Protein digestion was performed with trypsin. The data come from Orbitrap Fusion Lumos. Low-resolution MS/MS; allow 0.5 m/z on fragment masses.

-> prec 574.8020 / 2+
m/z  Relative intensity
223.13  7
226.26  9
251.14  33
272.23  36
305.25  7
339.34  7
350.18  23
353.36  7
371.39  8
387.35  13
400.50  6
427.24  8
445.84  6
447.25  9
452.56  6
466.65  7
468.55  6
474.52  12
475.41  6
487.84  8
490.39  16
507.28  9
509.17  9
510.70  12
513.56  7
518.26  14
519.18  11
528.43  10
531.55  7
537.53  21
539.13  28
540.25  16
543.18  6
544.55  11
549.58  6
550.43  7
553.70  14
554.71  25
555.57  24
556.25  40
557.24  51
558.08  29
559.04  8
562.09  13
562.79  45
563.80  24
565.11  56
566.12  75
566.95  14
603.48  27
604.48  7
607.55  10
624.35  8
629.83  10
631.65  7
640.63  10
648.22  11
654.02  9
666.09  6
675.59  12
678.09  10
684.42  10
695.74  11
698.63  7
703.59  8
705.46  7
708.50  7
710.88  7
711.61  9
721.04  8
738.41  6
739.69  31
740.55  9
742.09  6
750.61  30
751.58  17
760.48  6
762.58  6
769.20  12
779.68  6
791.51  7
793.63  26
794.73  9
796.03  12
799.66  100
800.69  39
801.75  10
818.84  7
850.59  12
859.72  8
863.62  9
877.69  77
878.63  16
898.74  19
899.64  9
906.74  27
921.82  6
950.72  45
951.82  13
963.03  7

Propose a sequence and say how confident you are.
VVSLFESDPR (prob. 99%)

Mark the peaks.
ion	m/z
y2	272.23
a4	371.39
y3	387.35
y4	474.52
p-H2O++	566.12
y5	603.48
y5 iso1	604.48
b6	675.59
y6	750.61
y6 iso1	751.58
b7	762.58
b8-H2O	859.72
y7	863.62
b8	877.69
b8 iso1	878.63
y8	950.72
y8 iso1	951.82

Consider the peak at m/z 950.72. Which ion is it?
m/z: 950.72 | Ion: y8 | Description: the last 8 residues (SLFESDPR), charge 1+

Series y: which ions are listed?
y2, y3, y4, y5, y6, y7 and y8.